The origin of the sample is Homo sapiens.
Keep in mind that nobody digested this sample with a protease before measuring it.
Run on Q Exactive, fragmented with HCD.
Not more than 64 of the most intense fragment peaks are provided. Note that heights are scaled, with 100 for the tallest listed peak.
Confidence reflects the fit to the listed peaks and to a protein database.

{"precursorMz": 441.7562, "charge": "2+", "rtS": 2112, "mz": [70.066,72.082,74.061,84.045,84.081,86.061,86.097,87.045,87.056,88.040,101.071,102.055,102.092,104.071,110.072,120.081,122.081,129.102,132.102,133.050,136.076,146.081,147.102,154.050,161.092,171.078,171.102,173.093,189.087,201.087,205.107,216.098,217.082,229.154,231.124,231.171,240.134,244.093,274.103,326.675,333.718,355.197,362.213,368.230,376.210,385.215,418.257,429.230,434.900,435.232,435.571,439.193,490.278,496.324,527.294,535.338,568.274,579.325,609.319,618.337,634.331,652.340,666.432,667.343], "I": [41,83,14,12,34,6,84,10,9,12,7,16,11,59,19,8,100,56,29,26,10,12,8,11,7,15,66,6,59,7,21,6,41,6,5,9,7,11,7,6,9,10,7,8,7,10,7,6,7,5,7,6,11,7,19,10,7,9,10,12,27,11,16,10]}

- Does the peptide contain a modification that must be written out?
  No, there is none to report.

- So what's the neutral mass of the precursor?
  881.498 Da, the result of (m/z minus 1.00728) times 2.

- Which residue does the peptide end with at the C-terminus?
  L/I, leucine or isoleucine.

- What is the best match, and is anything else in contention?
  SEGIKHVL, 0.99

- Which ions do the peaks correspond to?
  72.082 = immonium V, 84.045 = immonium E-18, 84.081 = immonium K-17, 86.097 = immonium L/I, 102.055 = immonium E, 110.072 = immonium H, 132.102 = y1, 189.087 = a2, 217.082 = b2, 231.171 = y2, 274.103 = b3, 326.675 = b6(2+), 333.718 = y6(2+), 368.230 = y3, 376.210 = b7(2+), 496.324 = y4, 634.331 = b6-18, 652.340 = b6, 666.432 = y6

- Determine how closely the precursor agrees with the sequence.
  The computed m/z is 441.7558; the error is therefore +0.9 ppm.